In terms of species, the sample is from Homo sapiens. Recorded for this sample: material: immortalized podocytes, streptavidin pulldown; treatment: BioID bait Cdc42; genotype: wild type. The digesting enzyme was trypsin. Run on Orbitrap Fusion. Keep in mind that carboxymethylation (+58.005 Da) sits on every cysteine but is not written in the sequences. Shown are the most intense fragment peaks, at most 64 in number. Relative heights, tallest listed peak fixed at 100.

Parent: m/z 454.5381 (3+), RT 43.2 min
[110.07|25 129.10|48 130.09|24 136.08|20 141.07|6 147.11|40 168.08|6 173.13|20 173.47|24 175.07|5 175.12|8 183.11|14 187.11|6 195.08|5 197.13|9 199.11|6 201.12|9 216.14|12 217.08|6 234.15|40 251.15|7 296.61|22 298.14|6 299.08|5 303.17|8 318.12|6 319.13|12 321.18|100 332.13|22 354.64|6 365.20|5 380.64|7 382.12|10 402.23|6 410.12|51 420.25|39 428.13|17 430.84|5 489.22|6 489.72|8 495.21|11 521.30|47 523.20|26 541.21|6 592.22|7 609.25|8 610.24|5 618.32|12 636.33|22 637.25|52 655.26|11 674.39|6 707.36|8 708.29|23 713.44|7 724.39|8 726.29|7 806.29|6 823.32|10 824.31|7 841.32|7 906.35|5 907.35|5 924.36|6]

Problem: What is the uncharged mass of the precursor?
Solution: Applying (m/z − 1.00728) × 3 yields 1360.592 Da.

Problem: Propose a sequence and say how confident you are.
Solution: ECHLNADTVSSK (prob. 99%)

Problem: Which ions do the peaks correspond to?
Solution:
110.07 immonium H
129.10 y1-H2O
130.09 y1-NH3
147.11 y1
173.13 internal TV-CO
175.07 internal SS
183.11 internal TV-H2O
187.11 internal VS
201.12 internal TV
216.14 y2-H2O
217.08 internal DT
234.15 y2
251.15 internal HL
299.08 internal CH
303.17 y3-H2O
319.13 b5-H2O²⁺
321.18 y3
354.64 b6-H2O²⁺
365.20 internal HLN
402.23 y4-H2O
410.12 b3-H2O
420.25 y4
428.13 b3
521.30 y5
523.20 b4-H2O
541.21 b4
618.32 y6-H2O
636.33 y6
637.25 b5-H2O
655.26 b5
707.36 y7
708.29 b6-H2O
726.29 b6
823.32 b7-H2O
841.32 b7
924.36 b8-H2O

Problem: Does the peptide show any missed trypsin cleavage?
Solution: Missed cleavages: none.

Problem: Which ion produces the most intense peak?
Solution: m/z 321.18 is due to y3, that is, the last 3 residues (SSK), charge 1+.

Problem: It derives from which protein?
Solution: AP-2 complex subunit beta (AP2B1, P63010), residues 856 to 867.

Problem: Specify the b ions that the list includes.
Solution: b3, b4, b5, b6 and b7.